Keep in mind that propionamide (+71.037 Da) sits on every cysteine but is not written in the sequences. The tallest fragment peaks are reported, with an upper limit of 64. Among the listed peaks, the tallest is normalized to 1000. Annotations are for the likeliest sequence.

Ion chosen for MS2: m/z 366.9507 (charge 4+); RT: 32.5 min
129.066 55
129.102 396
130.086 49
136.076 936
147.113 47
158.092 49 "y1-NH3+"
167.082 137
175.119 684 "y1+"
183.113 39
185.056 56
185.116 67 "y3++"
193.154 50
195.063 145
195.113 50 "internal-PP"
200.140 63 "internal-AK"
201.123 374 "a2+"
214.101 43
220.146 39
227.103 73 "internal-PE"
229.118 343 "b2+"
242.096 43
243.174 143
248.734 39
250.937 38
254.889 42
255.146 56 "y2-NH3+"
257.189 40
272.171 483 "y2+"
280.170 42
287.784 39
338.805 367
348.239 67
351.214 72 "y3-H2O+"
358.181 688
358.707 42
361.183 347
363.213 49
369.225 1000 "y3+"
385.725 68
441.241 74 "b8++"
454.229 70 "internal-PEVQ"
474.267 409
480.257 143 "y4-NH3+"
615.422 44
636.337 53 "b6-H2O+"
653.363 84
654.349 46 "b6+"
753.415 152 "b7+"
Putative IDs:
* VEAKPEVQSQPPR | 99%
Modified residues: none
Molecular formula: C63H105N19O21
Calculated monoisotopic mass: 1463.7732 Da
Mass error: +0.3 ppm
Explained intensity: 46%
Cleavages seen: 7 of 12
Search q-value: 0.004
Observed mass: 1463.774 Da

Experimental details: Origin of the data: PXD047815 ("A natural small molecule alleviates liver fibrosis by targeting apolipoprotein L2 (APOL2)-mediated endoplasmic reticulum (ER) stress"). The sample under study is from Homo sapiens. Sample conditions: strain: LX-2; material: cell lysate; treatment: TGF-β1. The proteins were cleaved with trypsin. The instrument in this experiment was Q Exactive; ions were fragmented by HCD.